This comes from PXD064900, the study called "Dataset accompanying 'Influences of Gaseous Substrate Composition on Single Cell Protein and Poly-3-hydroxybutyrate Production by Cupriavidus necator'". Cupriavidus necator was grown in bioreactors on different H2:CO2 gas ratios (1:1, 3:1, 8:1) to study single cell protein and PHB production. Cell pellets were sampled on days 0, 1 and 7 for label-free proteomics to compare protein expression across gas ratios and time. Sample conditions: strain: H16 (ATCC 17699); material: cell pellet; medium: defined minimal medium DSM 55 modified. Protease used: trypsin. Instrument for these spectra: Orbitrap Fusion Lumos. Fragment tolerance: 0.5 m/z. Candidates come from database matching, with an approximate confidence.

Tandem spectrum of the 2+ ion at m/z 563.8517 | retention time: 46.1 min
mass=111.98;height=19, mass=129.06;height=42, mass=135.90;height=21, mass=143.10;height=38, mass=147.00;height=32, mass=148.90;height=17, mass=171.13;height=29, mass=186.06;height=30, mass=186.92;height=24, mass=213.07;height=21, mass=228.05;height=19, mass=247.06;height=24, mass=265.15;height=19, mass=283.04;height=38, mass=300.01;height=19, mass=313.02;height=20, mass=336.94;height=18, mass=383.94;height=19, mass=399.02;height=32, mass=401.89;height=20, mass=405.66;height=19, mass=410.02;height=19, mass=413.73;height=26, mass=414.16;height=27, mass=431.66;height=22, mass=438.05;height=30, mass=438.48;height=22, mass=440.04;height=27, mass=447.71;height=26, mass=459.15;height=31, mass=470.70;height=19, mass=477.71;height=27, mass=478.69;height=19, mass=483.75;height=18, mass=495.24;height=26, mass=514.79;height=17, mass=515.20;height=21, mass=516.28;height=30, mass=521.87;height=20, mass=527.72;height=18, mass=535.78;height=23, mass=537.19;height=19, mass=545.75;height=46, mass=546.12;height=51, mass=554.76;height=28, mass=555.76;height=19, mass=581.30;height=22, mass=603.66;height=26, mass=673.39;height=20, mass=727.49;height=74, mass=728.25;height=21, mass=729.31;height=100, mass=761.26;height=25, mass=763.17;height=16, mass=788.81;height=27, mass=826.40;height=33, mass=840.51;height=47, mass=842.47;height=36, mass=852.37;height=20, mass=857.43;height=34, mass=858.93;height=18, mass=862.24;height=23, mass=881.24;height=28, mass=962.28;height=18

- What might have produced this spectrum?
  VAVQGVNIAKK
How sure: 99%

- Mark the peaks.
  y1-H2O at 129.06 | a2 at 143.10 | y1 at 147.00 | b2 at 171.13 | y4 at 459.15 | b6-NH3 at 537.19 | prec-H2O^2 at 554.76 | y7 at 729.31 | b9 at 852.37 | y8 at 857.43